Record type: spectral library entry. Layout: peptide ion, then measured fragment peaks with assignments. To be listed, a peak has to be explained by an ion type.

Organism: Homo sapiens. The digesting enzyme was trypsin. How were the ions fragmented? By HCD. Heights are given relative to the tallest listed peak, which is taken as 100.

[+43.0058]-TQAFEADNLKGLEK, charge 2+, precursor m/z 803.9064
- {120.081, 41.31} F immonium
- {129.102, 42.14} y1-H2O
- {130.086, 8.67} y1-NH3
- {145.060, 6.23} b1
- {147.112, 19.29} y1
- {172.108, 4.18} internal QA-CO
- {191.117, 4.83} internal AF-CO
- {200.102, 7.37} internal QA
- {219.112, 5.86} internal AF
- {228.134, 5.74} internal NL
- {249.124, 4.85} internal FE-CO
- {255.108, 100.00} b2-H2O
- {258.144, 9.39} y2-H2O
- {273.119, 64.11} b2
- {276.156, 6.43} y2
- {277.117, 6.41} internal FE
- {327.129, 14.23} b3-NH3
- {344.156, 87.30} b3
- {348.155, 4.10} internal AFE
- {389.242, 4.38} y3
- {428.252, 4.85} y4-H2O
- {446.257, 34.35} y4
- {491.226, 5.61} b4
- {574.352, 26.73} y5
- {632.337, 5.32} y11(2+)
- {801.482, 19.56} y7
- {916.511, 18.96} y8
- {970.515, 6.35} y9-NH3
- {987.545, 38.23} y9
- {1116.584, 32.93} y10
- {1263.653, 27.37} y11
- {1334.692, 18.68} y12
Match confidence: 0.99